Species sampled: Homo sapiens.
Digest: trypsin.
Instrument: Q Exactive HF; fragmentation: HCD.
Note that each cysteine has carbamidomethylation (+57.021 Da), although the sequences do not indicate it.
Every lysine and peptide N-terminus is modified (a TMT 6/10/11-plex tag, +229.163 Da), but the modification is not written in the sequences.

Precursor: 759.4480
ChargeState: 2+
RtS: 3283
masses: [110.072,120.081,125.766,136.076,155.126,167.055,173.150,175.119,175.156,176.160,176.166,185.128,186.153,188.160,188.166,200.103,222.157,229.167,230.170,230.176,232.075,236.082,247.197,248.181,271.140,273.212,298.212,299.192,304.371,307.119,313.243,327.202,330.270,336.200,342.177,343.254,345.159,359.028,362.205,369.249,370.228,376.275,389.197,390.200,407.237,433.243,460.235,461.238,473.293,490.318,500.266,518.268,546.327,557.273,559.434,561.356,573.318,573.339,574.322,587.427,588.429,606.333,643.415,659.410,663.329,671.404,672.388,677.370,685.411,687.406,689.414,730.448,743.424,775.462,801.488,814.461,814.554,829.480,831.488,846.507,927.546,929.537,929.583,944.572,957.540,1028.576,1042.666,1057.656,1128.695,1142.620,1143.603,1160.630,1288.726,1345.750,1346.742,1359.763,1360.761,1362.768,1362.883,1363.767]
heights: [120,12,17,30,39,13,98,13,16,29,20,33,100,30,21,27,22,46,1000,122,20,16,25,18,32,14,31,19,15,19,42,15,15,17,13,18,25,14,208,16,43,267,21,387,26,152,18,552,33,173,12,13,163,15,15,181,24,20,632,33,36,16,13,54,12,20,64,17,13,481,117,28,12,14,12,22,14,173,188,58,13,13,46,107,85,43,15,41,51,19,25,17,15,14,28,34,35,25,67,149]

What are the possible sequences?
CALLAAQANK [almost certain]

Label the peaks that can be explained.
- y1, 376.28
- y2, 490.32
- y3, 561.36
- y4, 689.41
- y6, 831.49
- y7, 944.57
- y8, 1057.66
- y9, 1128.70
- b1, 390.20
- b2, 461.24
- b3, 574.32
- b4, 687.41
- b6, 829.48
- b7, 957.54
- b8, 1028.58
- b9, 1142.62
- y2-NH3, 473.29
- y4-H2O, 671.40
- y4-NH3, 672.39
- y5-NH3, 743.42
- y6-NH3, 814.46
- y7-NH3, 927.55
- a1, 362.21
- a2, 433.24
- a3, 546.33
- a4, 659.41
- a6, 801.49
- internal-AL, 185.13
- internal-AQ, 200.10
- internal-AAQ, 271.14
- internal-ALL, 298.21
- internal-AAQA, 342.18
- internal-ALLA, 369.25
- intact tag, 230.17